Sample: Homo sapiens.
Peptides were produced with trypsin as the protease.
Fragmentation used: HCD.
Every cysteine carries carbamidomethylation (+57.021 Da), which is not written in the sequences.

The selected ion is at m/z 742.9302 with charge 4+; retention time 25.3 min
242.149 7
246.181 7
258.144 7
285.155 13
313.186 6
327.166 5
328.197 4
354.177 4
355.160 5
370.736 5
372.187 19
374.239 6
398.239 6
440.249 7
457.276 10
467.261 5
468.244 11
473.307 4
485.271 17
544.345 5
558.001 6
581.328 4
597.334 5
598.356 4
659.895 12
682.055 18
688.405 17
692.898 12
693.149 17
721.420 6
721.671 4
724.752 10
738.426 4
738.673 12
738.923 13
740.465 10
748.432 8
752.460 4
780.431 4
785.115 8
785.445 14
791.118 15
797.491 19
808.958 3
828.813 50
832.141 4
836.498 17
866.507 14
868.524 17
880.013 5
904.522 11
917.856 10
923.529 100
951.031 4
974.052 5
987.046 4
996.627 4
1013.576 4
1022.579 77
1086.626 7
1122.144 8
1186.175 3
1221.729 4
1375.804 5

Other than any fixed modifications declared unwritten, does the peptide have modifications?
Modifications to report: none.

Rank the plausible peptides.
1) SLGNILQAKPTSSPAKGPPQKAGPVAVQVK (almost certain)

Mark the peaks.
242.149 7 internal LQ
246.181 7 y2
258.144 7 b3
285.155 13 internal LGN
313.186 6 internal LQA
327.166 5 n/a
328.197 4 internal QAK
354.177 4 b4-H2O
355.160 5 b4-NH3
370.736 5 y7 2+
372.187 19 b4
374.239 6 y3
398.239 6 internal LGNI
440.249 7 n/a
457.276 10 a5
467.261 5 b5-H2O
468.244 11 b5-NH3
473.307 4 y4
485.271 17 b5
544.345 5 y5
558.001 6 y17 3+
581.328 4 b6-NH3
597.334 5 b12-NH3 2+
598.356 4 b6
659.895 12 y13 2+
682.055 18 y21 3+
688.405 17 y14 2+
692.898 12 y28 4+
693.149 17 y28 4+ iso1
721.420 6 n/a
721.671 4 n/a
724.752 10 n/a
738.426 4 precursor-H2O 4+
738.673 12 precursor-NH3 4+
738.923 13 precursor-NH3 4+ iso1
740.465 10 y7
748.432 8 y23 3+
752.460 4 y15 2+
780.431 4 b8-NH3
785.115 8 n/a
785.445 14 n/a
791.118 15 y24 3+
797.491 19 y8
808.958 3 n/a
828.813 50 y25 3+
832.141 4 n/a
836.498 17 y17 2+
866.507 14 y26 3+
868.524 17 y9
880.013 5 y18 2+
904.522 11 y27 3+
917.856 10 n/a
923.529 100 y19 2+
951.031 4 n/a
974.052 5 y20 2+
987.046 4 b20 2+
996.627 4 y10
1013.576 4 y21-H2O 2+
1022.579 77 n/a
1086.626 7 n/a
1122.144 8 y23 2+
1186.175 3 y24 2+
1221.729 4 y12
1375.804 5 y14